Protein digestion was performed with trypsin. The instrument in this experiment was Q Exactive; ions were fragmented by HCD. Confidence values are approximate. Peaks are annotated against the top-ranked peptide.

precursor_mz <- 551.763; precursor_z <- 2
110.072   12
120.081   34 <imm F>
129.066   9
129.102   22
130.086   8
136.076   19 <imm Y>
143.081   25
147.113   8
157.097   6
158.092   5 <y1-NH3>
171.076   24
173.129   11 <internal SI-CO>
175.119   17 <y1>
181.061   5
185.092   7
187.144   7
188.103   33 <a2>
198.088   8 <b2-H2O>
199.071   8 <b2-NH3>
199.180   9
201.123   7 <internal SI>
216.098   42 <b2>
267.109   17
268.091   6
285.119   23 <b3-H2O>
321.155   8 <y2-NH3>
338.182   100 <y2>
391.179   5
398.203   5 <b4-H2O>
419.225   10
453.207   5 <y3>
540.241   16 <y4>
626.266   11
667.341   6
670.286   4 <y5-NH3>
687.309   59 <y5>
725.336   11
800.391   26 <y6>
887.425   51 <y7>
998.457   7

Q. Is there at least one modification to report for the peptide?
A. The answer is no.

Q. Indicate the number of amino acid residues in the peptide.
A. Number of residues: 9.

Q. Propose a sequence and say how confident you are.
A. NTSIFSDYR [0.99]

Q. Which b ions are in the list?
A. b2.

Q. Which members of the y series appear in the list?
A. y1, y2, y3, y4, y5, y6 and y7.

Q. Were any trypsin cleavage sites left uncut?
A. Missed sites: 0.